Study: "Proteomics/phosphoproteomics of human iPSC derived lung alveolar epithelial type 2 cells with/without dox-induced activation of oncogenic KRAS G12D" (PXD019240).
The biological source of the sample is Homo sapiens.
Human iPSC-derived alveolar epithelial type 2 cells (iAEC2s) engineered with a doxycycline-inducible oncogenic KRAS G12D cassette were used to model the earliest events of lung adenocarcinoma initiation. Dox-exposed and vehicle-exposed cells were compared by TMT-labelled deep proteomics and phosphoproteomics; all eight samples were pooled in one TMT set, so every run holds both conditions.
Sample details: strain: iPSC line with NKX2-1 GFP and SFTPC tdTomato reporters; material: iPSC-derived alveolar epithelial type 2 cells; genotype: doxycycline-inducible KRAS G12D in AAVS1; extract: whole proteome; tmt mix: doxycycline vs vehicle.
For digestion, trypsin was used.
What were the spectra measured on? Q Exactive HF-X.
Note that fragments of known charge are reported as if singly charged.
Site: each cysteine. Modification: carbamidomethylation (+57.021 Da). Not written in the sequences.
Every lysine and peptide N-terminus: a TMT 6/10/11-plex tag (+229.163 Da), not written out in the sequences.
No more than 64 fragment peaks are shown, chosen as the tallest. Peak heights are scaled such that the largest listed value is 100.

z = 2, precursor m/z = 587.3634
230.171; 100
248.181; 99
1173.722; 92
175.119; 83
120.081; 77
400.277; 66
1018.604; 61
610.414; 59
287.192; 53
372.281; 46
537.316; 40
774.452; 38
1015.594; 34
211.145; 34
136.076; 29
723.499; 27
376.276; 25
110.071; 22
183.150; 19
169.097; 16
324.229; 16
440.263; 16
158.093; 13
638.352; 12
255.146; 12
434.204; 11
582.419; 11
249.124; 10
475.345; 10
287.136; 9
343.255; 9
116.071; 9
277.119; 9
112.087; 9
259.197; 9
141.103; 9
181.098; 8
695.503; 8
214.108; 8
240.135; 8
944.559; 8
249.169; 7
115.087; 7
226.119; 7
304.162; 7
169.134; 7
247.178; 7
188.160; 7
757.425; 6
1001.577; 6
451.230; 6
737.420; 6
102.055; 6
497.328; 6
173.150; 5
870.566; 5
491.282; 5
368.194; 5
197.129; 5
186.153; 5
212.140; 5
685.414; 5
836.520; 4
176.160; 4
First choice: GIPLIFER
Confidence: 99%
Other possibilities: nothing close
Molecular formula: C53[13C]4H93N12[15N]O13; Mass error: +0.2 ppm; Matched intensity: 56%; Bonds covered: 7 of 7; Protein match: Nik-related protein kinase (NRK, Q7Z2Y5); Residues whose order the peaks leave open: none
Assignments: 175.119 -> y1, 304.162 -> y2, 451.230 -> y3, 774.452 -> y6, 287.192 -> b1, 400.277 -> b2, 497.328 -> b3, 610.414 -> b4, 723.499 -> b5, 870.566 -> b6, 158.093 -> y1-NH3, 287.136 -> y2-NH3, 434.204 -> y3-NH3, 757.425 -> y6-NH3, 259.197 -> a1, 372.281 -> a2, 582.419 -> a4, 695.503 -> a5, 1173.722 -> prec, 324.229 -> internal IPL, 102.055 -> E immonium, 112.087 -> R-NH3 immonium, 120.081 -> F immonium, 230.171 -> intact tag